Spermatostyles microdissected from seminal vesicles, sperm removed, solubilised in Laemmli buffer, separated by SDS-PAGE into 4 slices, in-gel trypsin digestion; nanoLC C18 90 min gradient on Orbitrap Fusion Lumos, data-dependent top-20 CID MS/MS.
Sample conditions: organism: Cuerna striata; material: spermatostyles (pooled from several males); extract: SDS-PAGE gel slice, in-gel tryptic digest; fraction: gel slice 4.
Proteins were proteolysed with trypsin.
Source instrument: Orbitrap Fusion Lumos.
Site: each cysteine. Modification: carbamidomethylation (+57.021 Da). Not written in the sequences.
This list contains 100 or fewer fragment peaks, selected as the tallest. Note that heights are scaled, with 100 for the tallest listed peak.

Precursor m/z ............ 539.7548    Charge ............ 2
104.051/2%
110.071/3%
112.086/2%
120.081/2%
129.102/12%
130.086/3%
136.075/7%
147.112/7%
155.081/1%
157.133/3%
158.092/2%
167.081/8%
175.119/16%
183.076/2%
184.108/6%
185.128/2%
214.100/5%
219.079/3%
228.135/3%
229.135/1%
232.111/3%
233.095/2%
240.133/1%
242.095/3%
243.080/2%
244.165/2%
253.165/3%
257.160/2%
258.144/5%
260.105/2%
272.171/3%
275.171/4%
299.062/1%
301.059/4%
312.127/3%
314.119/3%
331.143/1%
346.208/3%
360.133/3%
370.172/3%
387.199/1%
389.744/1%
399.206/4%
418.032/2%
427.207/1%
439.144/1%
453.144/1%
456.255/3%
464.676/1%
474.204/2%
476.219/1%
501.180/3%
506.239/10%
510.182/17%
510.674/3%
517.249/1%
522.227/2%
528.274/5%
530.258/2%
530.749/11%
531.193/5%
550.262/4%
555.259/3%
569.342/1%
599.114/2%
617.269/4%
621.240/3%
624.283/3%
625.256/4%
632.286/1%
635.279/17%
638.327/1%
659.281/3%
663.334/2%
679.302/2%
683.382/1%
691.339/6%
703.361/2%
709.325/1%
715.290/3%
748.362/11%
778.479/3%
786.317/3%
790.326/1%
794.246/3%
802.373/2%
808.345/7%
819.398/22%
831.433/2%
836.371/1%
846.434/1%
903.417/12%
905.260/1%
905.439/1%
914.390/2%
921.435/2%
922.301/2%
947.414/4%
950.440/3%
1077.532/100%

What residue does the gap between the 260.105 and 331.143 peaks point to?
Gap of 71.038 observed, consistent with residue mass 71.037 for alanine (A).

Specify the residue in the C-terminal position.
Lysine (K).

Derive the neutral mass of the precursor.
The expression (m/z − 1.00728) × 2 evaluates to 1077.495 Da.

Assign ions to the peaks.
104.051 imm M, 129.102 y1-H2O, 130.086 y1-NH3, 147.112 y1, 232.111 a2, 242.095 b2-H2O, 243.080 b2-NH3, 257.160 y2-H2O, 258.144 y2-NH3, 260.105 b2, 275.171 y2, 314.119 b3-NH3, 331.143 b3, 346.208 y3, 360.133 int CAQ, 474.204 int ALEC, 506.239 y4, 530.749 p-H2O²⁺, 555.259 b5-H2O, 617.269 y5-H2O, 635.279 y5, 715.290 b6-H2O, 748.362 y6, 802.373 y7-NH3, 819.398 y7, 914.390 b8-H2O, 950.440 y8

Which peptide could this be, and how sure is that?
{"QMALECAQK": "almost certain"}

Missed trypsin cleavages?
Count: 0.

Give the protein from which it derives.
Uncharacterized protein (g.21469, A0A1B6ETF8, Cuerna arida), residues 69 to 77; the same sequence is also encoded elsewhere (other genes: 2).